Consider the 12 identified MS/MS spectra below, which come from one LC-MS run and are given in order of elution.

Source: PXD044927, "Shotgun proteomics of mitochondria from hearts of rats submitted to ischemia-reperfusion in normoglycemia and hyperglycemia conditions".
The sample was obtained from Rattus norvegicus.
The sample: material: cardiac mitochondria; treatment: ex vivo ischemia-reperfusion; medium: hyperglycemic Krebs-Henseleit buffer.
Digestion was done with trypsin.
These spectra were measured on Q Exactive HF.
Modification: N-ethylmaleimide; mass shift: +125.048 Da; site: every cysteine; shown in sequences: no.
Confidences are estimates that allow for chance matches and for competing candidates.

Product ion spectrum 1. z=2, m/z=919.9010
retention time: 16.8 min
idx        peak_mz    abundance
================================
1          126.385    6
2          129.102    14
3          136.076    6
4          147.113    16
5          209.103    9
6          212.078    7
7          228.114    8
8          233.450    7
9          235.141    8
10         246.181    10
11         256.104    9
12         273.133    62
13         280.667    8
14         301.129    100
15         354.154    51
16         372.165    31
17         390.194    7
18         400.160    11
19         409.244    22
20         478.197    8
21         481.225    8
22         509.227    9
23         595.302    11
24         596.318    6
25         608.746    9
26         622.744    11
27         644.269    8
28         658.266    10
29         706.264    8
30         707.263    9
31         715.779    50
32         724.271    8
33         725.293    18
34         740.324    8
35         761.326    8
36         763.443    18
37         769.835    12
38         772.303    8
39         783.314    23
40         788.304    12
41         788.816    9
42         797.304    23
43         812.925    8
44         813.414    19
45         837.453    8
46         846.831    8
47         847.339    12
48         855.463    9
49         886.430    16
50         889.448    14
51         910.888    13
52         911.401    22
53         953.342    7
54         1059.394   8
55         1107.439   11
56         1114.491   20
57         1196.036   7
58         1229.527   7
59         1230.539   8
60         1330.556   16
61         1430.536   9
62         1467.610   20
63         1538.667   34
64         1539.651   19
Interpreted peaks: 147.113: y1 | 246.181: y2 | 409.244: y3 | 595.302: y5 | 886.430: y8 | 1114.491: y9 | 1229.527: y10 | 1330.556: y11 | 1467.610: y12 | 1538.667: y13 | 769.835: y13^2 | 301.129: b2 | 372.165: b3 | 509.227: b4 | 725.293: b6 | 953.342: b7 | 1107.439: b9 | 622.744: b10^2 | 658.266: b11^2 | 1430.536: b12 | 715.779: b12^2 | 797.304: b13^2 | 846.831: b14^2 | 129.102: y1-H2O | 761.326: y13-NH3^2 | 354.154: b3-H2O | 788.304: b13-H2O^2 | 273.133: a2 | 481.225: a4 | 910.888: parent-H2O^2 | 911.401: parent-NH3^2 | 209.103: internal AH | 136.076: imm Y | 847.339: b14^2 isotope | 1230.539: y10 isotope
Proposed sequence: HYAHTDCPGHADYVK
Reliability: very strong, 99%
Other candidates: -
Modifications: only the fixed ones | Calculated monoisotopic mass: 1837.7842 Da | Backbone bonds with an ion: 12 of 14 | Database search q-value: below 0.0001 | Order taken from the database: H1-Y2, P8-G9

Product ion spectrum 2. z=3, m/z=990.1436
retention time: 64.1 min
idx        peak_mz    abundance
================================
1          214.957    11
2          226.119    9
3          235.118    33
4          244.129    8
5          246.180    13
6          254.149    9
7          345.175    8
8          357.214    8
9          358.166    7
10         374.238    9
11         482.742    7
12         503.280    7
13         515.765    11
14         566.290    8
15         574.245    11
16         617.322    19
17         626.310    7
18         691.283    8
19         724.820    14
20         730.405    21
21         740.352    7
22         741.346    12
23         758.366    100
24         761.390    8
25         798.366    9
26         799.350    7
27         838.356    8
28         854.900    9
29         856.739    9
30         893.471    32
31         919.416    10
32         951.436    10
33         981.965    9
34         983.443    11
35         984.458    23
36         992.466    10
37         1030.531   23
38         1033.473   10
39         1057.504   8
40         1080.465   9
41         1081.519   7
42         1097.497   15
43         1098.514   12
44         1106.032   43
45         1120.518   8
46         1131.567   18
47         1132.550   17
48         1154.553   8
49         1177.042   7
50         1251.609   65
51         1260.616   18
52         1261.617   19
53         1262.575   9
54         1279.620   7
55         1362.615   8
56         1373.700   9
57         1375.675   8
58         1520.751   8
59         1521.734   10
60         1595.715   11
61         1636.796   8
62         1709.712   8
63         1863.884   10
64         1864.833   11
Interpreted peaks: 246.180: y2 | 374.238: y3 | 503.280: y4 | 617.322: y5 | 730.405: y6 | 893.471: y7 | 1030.531: y8 | 515.765: y8^2 | 1131.567: y9 | 566.290: y9^2 | 1260.616: y10 | 1373.700: y11 | 1520.751: y12 | 1863.884: y14 | 1057.504: y16^2 | 1106.032: y17^2 | 758.366: b7 | 992.466: b9 | 724.820: b12^2 | 1595.715: b13 | 798.366: b13^2 | 854.900: b14^2 | 919.416: b15^2 | 357.214: y3-NH3 | 1097.497: y17-NH3^2 | 1154.553: y18-H2O^2 | 626.310: b6-NH3 | 740.352: b7-H2O | 741.346: b7-NH3 | 984.458: parent-NH3^3 | 235.118: internal PH | 244.129: internal DK | 345.175: internal TDK | 691.283: internal PHLCD | 838.356: internal PHLCDF | 1261.617: y10 isotope
Proposed sequence: LATDKNDPHLCDFIETHYLNEQVK
Reliability: very strong, 99%
Other candidates: -
Modifications: only the fixed ones | Calculated monoisotopic mass: 2967.4073 Da | Backbone bonds with an ion: 15 of 23 | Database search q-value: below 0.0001 | Order taken from the database: L1-D7, C11-D12, V23-K24

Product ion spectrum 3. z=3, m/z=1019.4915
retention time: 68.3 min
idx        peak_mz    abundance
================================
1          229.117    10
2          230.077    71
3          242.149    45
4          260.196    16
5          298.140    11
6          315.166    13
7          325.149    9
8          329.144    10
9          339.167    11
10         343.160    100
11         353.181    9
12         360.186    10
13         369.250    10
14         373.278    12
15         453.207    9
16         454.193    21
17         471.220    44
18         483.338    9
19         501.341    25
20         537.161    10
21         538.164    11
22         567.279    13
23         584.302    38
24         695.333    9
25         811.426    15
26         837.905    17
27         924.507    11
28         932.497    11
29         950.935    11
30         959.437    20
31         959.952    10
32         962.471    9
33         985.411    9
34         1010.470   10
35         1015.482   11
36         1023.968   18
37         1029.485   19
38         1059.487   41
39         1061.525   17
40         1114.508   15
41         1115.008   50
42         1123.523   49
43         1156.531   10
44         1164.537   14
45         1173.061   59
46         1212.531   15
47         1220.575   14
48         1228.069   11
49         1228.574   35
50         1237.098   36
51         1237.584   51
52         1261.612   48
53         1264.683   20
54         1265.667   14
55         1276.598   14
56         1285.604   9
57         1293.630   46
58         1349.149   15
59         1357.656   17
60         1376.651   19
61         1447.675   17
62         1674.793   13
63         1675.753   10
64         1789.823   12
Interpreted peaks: 260.196: y2 | 373.278: y3 | 501.341: y4 | 1059.487: y18^2 | 1123.523: y19^2 | 1173.061: y20^2 | 1237.098: y21^2 | 1293.630: y22^2 | 1357.656: y23^2 | 230.077: b2 | 343.160: b3 | 471.220: b4 | 584.302: b5 | 811.426: b7 | 1114.508: y19-H2O^2 | 1115.008: y19-NH3^2 | 1164.537: y20-NH3^2 | 1228.069: y21-H2O^2 | 1228.574: y21-NH3^2 | 1349.149: y23-NH3^2 | 325.149: b3-H2O | 453.207: b4-H2O | 454.193: b4-NH3 | 567.279: b5-NH3 | 695.333: b6-NH3 | 1212.531: b21-NH3^2 | 315.166: a3 | 229.117: internal DL | 242.149: internal LQ
Proposed sequence: NDLQLQVQSEADSLADAEERCDQLIK
Reliability: strong, 90%
Other candidates: -
Modifications: only the fixed ones | Calculated monoisotopic mass: 3055.4404 Da | Backbone bonds with an ion: 10 of 25 | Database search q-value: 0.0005 | Protein: Uncharacterized protein (Myh1, F1LRV9) | Protein's organism: Rattus norvegicus | Order taken from the database: N1-D2, S9-D22, I25-K26

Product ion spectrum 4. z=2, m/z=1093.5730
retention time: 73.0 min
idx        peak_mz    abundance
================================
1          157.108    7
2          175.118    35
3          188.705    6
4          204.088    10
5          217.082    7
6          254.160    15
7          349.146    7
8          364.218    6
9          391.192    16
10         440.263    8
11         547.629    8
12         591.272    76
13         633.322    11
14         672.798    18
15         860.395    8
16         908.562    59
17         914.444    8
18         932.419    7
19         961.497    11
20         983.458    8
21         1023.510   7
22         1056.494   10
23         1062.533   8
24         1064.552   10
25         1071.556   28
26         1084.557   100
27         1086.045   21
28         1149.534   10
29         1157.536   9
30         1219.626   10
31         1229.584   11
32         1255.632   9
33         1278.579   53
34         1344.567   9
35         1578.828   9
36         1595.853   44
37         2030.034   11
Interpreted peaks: 175.118: y1 | 391.192: y3 | 591.272: y5 | 1149.534: y11 | 1278.579: y12 | 2030.034: y19 | 254.160: b2 | 908.562: b8 | 1595.853: b15 | 157.108: y1-H2O | 1578.828: b15-NH3 | 1084.557: parent-H2O^2 | 217.082: internal ES
Proposed sequence: RPTVLILDEATSALDAESER
Reliability: strong, 90%
Other candidates: -
Modifications: none | Calculated monoisotopic mass: 2185.1226 Da | Backbone bonds with an ion: 7 of 19 | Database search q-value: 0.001 | Protein: Mitochondrial potassium channel ATP-binding subunit (Abcb8, Q5RKI8) | Protein's organism: Rattus norvegicus | Order taken from the database: T3-D8, A10-D15, A16-E17, S18-E19

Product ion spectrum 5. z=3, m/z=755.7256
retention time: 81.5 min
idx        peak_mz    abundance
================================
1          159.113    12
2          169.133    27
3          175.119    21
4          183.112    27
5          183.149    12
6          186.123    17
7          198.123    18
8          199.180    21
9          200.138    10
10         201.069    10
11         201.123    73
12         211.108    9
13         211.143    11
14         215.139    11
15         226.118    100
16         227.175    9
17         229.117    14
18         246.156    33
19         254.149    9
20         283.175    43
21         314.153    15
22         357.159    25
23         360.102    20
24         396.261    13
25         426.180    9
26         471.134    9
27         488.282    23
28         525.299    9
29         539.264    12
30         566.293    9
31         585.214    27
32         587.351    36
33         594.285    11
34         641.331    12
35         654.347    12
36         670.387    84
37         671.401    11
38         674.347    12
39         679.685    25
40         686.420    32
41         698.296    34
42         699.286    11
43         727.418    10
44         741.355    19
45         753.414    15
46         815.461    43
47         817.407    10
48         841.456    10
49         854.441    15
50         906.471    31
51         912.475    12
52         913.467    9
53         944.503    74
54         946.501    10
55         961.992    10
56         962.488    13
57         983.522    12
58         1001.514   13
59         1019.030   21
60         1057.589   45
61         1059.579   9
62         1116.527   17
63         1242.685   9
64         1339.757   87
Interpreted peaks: 175.119: y1 | 246.156: y2 | 488.282: y4 | 587.351: y5 | 686.420: y6 | 815.461: y7 | 944.503: y8 | 1057.589: y9 | 1339.757: y12 | 670.387: y12^2 | 906.471: y15^2 | 1019.030: y17^2 | 679.685: y17^3 | 229.117: b2 | 961.992: y16-NH3^2 | 211.108: b2-H2O | 201.123: a2 | 183.149: internal IP-CO | 186.123: internal GK | 198.123: internal PQ-CO | 211.143: internal IP | 226.118: internal PQ | 283.175: internal PGK | 357.159: internal PQM | 360.102: internal MC | 396.261: internal IPGK | 525.299: internal PGKIE | 585.214: internal PQMC | 654.347: internal PGKIEE | 698.296: internal PQMCI | 962.488: y16-NH3^2 isotope
Proposed sequence: EVPQMCIPGKIEEVVLEAR
Reliability: very strong, 99%
Other candidates: -
Modifications: only the fixed ones | Calculated monoisotopic mass: 2264.1545 Da | Backbone bonds with an ion: 11 of 18 | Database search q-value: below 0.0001 | Protein: Glycogen debranching enzyme (Agl, A6HVA9) | Protein's organism: Rattus norvegicus | Order taken from the database: E1-V2, P3-Q4, M5-I7, P8-K10, L16-E17

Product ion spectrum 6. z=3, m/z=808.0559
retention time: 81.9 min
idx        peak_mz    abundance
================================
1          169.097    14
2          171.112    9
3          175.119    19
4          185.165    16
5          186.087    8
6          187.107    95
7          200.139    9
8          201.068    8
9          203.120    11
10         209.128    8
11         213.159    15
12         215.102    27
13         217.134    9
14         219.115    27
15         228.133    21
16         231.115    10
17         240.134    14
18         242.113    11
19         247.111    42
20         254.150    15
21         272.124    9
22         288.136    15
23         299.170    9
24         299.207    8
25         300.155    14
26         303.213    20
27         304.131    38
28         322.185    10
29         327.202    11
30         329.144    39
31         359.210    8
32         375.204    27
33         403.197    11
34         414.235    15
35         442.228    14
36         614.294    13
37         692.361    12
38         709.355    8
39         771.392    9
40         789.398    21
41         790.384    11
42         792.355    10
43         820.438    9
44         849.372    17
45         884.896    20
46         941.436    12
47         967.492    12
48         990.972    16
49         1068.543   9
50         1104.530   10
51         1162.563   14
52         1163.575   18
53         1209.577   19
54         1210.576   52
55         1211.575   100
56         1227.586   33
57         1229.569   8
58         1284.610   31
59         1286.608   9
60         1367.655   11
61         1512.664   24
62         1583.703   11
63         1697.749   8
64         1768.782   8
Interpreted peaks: 303.213: y2 | 789.398: y6 | 1227.586: y9 | 614.294: y9^2 | 1284.610: y10 | 1512.664: y11 | 1583.703: y12 | 792.355: y12^2 | 1697.749: y13 | 849.372: y13^2 | 1768.782: y14 | 884.896: y14^2 | 941.436: y15^2 | 990.972: y16^2 | 1104.530: y19^2 | 215.102: b2 | 272.124: b3 | 329.144: b4 | 442.228: b5 | 771.392: y6-H2O | 1209.577: y9-H2O | 187.107: a2 | 414.235: a5 | 1211.575: parent^2 | 171.112: internal GI | 185.165: internal IV-CO | 186.087: internal AN | 213.159: internal IV | 228.133: internal GGI | 299.170: internal LAN | 327.202: internal VGGI
Proposed sequence: DVGGIVLANACGPCIGQWDRK
Reliability: very strong, 99%
Other candidates: -
Modifications: only the fixed ones | Calculated monoisotopic mass: 2421.1569 Da | Backbone bonds with an ion: 13 of 20 | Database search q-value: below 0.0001 | Protein: Aconitate hydratase, mitochondrial (Aco2, Q9ER34) | Protein's organism: Rattus norvegicus | Order taken from the database: D1-V2, P13-I15, G16-D19, R20-K21

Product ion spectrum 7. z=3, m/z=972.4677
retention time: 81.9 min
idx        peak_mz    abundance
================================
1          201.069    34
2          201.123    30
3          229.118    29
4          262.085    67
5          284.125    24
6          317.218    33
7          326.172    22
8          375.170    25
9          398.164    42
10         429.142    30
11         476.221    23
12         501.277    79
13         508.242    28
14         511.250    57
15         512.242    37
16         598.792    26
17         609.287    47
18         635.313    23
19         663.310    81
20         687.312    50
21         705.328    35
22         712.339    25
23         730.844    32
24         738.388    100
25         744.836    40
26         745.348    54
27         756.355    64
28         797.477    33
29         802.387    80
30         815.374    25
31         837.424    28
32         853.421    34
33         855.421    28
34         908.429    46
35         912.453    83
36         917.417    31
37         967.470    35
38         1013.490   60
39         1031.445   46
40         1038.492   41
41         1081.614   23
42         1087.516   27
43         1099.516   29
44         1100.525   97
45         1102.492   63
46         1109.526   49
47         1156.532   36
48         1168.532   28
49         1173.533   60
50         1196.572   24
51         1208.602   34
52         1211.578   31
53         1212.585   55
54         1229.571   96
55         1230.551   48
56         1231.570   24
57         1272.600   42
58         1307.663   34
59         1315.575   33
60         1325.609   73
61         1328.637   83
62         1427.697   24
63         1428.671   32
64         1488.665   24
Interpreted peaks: 508.242: y4 | 609.287: y5 | 756.355: y6 | 855.421: y7 | 912.453: y8 | 1013.490: y9 | 1100.525: y10 | 1229.571: y11 | 1328.637: y12 | 1427.697: y13 | 284.125: b3 | 398.164: b4 | 511.250: b5 | 1196.572: b12 | 598.792: b12^2 | 1325.609: b13 | 663.310: b13^2 | 1488.665: b14 | 744.836: b14^2 | 908.429: b17^2 | 837.424: y7-H2O | 1211.578: y11-H2O
Proposed sequence: DPANIKWGDAGAEYVVESTGVFTTMEK
Reliability: very strong, 99%
Other candidates: -
Modifications: none | Calculated monoisotopic mass: 2914.3695 Da | Backbone bonds with an ion: 15 of 26 | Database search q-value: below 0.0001 | Order taken from the database: D1-A3, K6-A12, T24-K27

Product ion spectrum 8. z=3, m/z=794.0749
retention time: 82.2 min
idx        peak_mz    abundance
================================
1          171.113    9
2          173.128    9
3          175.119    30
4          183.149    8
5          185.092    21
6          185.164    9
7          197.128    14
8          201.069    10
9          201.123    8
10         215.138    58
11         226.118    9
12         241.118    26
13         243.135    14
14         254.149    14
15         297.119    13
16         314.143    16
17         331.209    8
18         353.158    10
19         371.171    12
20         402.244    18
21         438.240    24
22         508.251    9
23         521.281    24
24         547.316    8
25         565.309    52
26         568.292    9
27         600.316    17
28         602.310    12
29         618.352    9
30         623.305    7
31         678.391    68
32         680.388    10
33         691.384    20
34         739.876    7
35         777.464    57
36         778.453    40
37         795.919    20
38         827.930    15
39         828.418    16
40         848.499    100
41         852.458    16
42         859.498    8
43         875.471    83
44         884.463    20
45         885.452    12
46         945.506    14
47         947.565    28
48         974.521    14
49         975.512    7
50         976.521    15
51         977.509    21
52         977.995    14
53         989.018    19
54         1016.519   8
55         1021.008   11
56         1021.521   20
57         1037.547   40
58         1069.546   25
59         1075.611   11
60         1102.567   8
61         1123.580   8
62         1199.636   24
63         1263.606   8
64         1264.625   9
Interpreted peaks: 175.119: y1 | 521.281: y5 | 691.384: y7 | 875.471: y9 | 438.240: y9^2 | 976.521: y10 | 1123.580: y11 | 827.930: y15^2 | 884.463: y16^2 | 977.509: y17^2 | 1021.008: y18^2 | 1069.546: y19^2 | 243.135: b2 | 795.919: y15-CH4SO^2 | 945.506: y17-CH4SO^2 | 989.018: y18-CH4SO^2 | 1037.547: y19-CH4SO^2 | 1021.521: b19-NH3^2 | 215.138: a2 | 353.158: internal PSW-H2O | 371.171: internal PSW
Proposed sequence: ELPSWILM[Oxidation]RDFTPSGIAGAFR
Reliability: very strong, 99%
Other candidates: -
Modifications: oxidation on M8 | Calculated monoisotopic mass: 2379.2045 Da | Backbone bonds with an ion: 11 of 20 | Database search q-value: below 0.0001 | Order taken from the database: E1-L2, L7-D10, P13-S14, G15-I16, A17-F20

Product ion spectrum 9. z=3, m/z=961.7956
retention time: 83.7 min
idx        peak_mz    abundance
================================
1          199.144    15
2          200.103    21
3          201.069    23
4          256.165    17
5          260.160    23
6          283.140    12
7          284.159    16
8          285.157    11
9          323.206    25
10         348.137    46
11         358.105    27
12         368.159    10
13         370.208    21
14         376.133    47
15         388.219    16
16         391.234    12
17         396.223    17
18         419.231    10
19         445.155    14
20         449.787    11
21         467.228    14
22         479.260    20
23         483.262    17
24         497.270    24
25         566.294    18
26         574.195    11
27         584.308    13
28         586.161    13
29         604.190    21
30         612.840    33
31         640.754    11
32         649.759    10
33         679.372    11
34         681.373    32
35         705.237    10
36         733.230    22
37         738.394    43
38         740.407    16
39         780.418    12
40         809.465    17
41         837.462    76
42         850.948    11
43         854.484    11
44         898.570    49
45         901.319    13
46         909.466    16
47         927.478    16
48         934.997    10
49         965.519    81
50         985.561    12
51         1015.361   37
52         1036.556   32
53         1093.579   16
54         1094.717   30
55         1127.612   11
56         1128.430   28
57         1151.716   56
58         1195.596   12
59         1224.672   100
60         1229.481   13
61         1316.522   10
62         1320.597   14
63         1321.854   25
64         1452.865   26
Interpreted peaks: 260.160: y3 | 388.219: y4 | 1127.612: y12 | 1224.672: y13 | 612.840: y13^2 | 934.997: y19^2 | 376.133: b2 | 604.190: b3 | 733.230: b4 | 901.319: b6 | 1015.361: b8 | 1128.430: b9 | 1229.481: b10 | 1316.522: b11 | 370.208: y4-H2O | 348.137: a2 | 705.237: a4 | 283.140: internal PAGG | 285.157: internal GVQ | 323.206: internal PPK | 396.223: internal PAGGL | 497.270: internal PAGGLT | 586.161: internal CCE
Proposed sequence: FCCEPAGGLTSLTEPPKGPGFGVQAGL
Reliability: strong, 90%
Other candidates: -
Modifications: only the fixed ones | Calculated monoisotopic mass: 2882.3619 Da | Backbone bonds with an ion: 12 of 26 | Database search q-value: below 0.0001 | Protein: NADH dehydrogenase [ubiquinone] flavoprotein 2, mitochondrial (Ndufv2, P19234) | Protein's organism: Rattus norvegicus | Order taken from the database: F1-C2, P5-A6, L12-E14, P16-V23, A25-L27
Likely interfering peptide: VVGYFVSGCDPAIMGIGPVPAITGALKK, 3+, precursor 962.52. Ions: 199.144: b2 | 256.165: b3 | 419.231: b4 | 566.294: b5 | 898.570: y9 | 1151.716: y12 | 1320.597: b12 | 1452.865: y15

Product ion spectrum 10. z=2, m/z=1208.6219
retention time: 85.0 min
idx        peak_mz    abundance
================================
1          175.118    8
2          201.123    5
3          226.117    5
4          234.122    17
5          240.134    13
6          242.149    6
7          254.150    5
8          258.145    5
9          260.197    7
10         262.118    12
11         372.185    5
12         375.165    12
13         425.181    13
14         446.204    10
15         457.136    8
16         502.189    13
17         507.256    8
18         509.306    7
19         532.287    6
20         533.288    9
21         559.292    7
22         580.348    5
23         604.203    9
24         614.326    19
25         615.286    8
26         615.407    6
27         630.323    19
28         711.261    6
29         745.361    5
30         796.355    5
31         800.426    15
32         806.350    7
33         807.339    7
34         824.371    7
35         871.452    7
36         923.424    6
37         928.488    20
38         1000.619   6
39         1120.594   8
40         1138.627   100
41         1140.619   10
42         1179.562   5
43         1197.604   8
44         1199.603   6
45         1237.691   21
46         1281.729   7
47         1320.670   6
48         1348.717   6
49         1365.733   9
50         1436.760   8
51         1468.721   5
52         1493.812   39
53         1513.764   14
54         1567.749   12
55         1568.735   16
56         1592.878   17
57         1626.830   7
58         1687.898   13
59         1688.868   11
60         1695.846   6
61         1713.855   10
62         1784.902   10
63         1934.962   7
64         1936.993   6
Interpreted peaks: 260.197: y2 | 615.407: y5 | 1000.619: y10 | 1513.764: y15 | 1626.830: y16 | 1713.855: y17 | 1784.902: y18 | 1695.846: y17-H2O | 1936.993: y20-H2O | 502.189: b5-NH3 | 615.286: b6-NH3 | 1199.603: parent-H2O^2
Proposed sequence: QGEFGLASICNGGGGASAVLIEKL
Reliability: strong, 90%
Other candidates: -
Modifications: only the fixed ones | Calculated monoisotopic mass: 2415.2104 Da | Backbone bonds with an ion: 7 of 23 | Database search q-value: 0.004 | Protein: Acetyl-CoA acetyltransferase, mitochondrial (Acat1, P17764) | Protein's organism: Rattus norvegicus | Order taken from the database: Q1-L6, C10-G14, G15-V19, L20-E22, K23-L24
Likely interfering peptide: NFYGGNGIVGAQVPLGAGIALACK, 2+, precursor 1208.13. Ions: 262.118: b2 | 425.181: b3 | 446.204: y3 | 559.292: y4 | 630.323: y5 | 928.488: y9 | 1138.627: y11 | 1237.691: y12 | 1493.812: y15 | 1592.878: y16

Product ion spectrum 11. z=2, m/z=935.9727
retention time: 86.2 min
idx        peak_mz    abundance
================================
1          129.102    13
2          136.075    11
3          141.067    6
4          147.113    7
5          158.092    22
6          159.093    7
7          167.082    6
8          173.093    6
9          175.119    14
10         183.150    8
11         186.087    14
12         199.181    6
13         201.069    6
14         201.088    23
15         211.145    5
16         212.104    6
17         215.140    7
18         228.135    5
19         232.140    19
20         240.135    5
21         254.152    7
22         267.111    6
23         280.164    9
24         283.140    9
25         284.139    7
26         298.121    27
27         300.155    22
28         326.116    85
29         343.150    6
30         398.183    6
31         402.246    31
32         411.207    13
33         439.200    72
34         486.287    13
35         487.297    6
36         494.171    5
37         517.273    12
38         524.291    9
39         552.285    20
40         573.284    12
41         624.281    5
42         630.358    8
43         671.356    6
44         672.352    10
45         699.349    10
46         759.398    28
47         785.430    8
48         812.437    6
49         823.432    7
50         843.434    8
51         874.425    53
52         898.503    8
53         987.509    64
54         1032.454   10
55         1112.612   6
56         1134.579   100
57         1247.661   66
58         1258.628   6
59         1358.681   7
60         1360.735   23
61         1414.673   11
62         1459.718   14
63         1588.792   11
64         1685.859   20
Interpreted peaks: 175.119: y1 | 232.140: y2 | 402.246: y4 | 517.273: y5 | 630.358: y6 | 759.398: y7 | 874.425: y8 | 987.509: y9 | 1134.579: y10 | 1247.661: y11 | 1360.735: y12 | 1588.792: y13 | 1685.859: y14 | 843.434: y14^2 | 186.087: b2 | 283.140: b3 | 624.281: b5 | 494.171: b4-NH3 | 158.092: a2 | 228.135: internal AVG | 298.121: internal PC-CO | 300.155: internal IDA | 326.116: internal PC | 439.200: internal PCI | 552.285: internal PCIL | 699.349: internal PCILF | 812.437: internal PCILFI
Proposed sequence: NAPCILFIDEIDAVGR
Reliability: very strong, 99%
Other candidates: -
Modifications: only the fixed ones | Calculated monoisotopic mass: 1869.9295 Da | Backbone bonds with an ion: 13 of 15 | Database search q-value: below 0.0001 | Protein: AFG3 like matrix AAA peptidase subunit 2 (Afg3l2, F1LN92) | Protein's organism: Rattus norvegicus | Order taken from the database: N1-A2, A13-V14

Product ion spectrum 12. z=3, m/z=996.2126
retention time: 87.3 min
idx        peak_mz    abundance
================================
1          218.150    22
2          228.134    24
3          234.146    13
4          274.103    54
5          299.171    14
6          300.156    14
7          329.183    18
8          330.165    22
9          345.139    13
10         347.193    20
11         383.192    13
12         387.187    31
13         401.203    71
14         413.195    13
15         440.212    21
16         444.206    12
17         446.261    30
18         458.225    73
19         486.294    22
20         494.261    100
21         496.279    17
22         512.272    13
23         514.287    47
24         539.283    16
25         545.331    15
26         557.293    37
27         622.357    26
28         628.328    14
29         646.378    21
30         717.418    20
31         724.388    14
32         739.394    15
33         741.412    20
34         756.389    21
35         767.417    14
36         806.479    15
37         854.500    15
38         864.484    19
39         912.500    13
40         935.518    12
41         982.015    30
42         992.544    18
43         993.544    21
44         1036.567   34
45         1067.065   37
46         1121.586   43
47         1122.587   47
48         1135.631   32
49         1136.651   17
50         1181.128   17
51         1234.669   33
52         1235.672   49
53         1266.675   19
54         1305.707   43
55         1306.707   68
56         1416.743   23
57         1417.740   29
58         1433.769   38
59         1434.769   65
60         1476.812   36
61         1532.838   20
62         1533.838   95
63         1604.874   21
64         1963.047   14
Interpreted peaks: 234.146: y2 | 494.261: y4 | 622.357: y5 | 806.479: y7 | 935.518: y8 | 1036.567: y9 | 1135.631: y10 | 1266.675: y11 | 1476.812: y13 | 1533.838: y14 | 767.417: y14^2 | 982.015: y19^2 | 1067.065: y21^2 | 401.203: b4 | 514.287: b5 | 741.412: b7 | 854.500: b8 | 383.192: b4-H2O | 496.279: b5-H2O | 724.388: b7-NH3 | 486.294: a5 | 228.134: internal GIG | 330.165: internal ITD
Proposed sequence: AITDIINIGIGGSDLGPLMVTEALKPYSK
Reliability: very strong, 98%
Other candidates: -
Modifications: none | Calculated monoisotopic mass: 2985.6097 Da | Backbone bonds with an ion: 15 of 28 | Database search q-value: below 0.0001 | Protein: Glucose-6-phosphate isomerase (Gpi, Q6P6V0) | Protein's organism: Rattus norvegicus | Order taken from the database: A1-D4, I6-N7, G9-I10, G11-L15, P17-L18, A23-L24, P26-Y27, S28-K29
Likely interfering peptide: SGELAVQALEQFATVVEAK, 2+, precursor 995.52. Ions: 218.150: y2 | 274.103: b3 | 347.193: y3 | 387.187: b4 | 446.261: y4 | 458.225: b5 | 545.331: y5 | 557.293: b6 | 646.378: y6 | 717.418: y7 | 756.389: b8 | 864.484: y8 | 992.544: y9 | 1121.586: y10 | 1234.669: y11 | 1305.707: y12 | 1433.769: y13 | 1532.838: y14